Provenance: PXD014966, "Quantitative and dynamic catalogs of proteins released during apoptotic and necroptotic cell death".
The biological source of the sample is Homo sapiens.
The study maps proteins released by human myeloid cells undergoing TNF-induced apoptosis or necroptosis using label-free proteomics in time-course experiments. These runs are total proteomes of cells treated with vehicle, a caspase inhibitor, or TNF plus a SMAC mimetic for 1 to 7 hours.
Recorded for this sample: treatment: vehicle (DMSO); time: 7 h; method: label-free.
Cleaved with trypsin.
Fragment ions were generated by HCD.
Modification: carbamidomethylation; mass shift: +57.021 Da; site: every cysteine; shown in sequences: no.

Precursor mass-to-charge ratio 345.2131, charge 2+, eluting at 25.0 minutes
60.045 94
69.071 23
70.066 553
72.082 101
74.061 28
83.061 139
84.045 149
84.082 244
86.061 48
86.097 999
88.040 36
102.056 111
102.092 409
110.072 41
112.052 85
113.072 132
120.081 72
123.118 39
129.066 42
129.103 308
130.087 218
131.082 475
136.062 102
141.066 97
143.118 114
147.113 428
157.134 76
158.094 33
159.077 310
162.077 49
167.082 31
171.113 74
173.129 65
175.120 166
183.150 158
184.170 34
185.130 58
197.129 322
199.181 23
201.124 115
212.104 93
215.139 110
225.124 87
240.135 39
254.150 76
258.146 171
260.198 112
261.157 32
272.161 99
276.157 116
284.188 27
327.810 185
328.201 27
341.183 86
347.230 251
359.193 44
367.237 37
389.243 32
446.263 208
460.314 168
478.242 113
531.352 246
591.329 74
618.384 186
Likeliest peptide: ASAISIK - very high
Chemical formula: C30H56N8O10 | Theoretical neutral mass: 688.4119 Da | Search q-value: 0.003 | Source protein: PEST proteolytic signal-containing nuclear protein (PCNP, Q8WW12) | Protein positions: 83-89 | Protein's organism: Homo sapiens | Precursor neutral mass: 688.412 Da | Order not fixed by the main ion series: none
What each peak is:
- imm. S, 60.045
- imm. K-17, 84.082
- imm. L/I, 86.097
- y1-18, 129.103
- y1-17, 130.087
- a2, 131.082
- b2-18, 141.066
- y1, 147.113
- b2, 159.077
- b3-18, 212.104
- int(SAI-18), 254.150
- y2, 260.198
- int(SAI), 272.161
- y3, 347.230
- int(SAIS), 359.193
- y4, 460.314
- y5, 531.352
- y6, 618.384